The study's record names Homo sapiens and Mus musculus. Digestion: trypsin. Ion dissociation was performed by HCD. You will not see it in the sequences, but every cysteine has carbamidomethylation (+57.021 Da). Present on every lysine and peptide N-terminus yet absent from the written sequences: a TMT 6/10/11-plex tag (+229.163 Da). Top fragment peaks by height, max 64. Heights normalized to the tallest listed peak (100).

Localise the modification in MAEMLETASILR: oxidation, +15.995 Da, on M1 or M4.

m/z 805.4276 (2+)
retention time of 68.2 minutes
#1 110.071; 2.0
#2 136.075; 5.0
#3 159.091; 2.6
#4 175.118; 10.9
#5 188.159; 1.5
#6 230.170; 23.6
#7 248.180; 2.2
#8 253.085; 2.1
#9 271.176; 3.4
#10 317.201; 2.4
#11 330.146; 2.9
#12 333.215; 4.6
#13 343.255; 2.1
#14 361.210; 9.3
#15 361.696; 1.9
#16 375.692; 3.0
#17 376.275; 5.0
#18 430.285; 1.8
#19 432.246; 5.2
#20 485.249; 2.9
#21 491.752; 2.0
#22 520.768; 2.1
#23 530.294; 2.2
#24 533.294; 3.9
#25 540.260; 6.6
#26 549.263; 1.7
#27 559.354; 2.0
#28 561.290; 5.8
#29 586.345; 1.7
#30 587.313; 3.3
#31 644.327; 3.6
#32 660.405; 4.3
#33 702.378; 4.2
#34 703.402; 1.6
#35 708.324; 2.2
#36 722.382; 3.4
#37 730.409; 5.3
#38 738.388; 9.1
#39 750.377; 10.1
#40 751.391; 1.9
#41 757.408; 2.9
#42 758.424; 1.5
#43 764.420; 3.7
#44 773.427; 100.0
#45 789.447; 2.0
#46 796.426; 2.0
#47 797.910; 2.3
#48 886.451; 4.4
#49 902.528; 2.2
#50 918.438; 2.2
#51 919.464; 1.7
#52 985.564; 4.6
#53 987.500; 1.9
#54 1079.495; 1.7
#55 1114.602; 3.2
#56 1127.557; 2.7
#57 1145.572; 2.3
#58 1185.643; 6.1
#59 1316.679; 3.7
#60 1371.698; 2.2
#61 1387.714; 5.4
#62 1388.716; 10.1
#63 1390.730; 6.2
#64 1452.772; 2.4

There is a fit between b1 at 361.210, b2 at 432.246 and b3 at 561.290 and M4, and none between b1 at 361.210, b2 at 432.246 and b3 at 561.290 and M1. Site assignment: M4 (MAEM[+15.9949]LETASILR).

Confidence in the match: 99%
Assignments: y1 = 175.118, tag ion = 230.170, y2-NH3 = 271.176, a1 = 333.215, b1 = 361.210, b2 = 432.246, a3 = 533.294, y5 = 559.354, b3 = 561.290, b4-CH4SO = 644.327, y6 = 660.405, b4 = 708.324, b5-CH4SO = 757.408, p-CH4SO²⁺ = 773.427, y7 = 789.447, p-H2O²⁺ = 796.426, b6-CH4SO = 886.451, y8 = 902.528, y9-CH4SO = 985.564, b7-CH4SO = 987.500, y10-CH4SO = 1114.602, b9-CH4SO = 1145.572, y11-CH4SO = 1185.643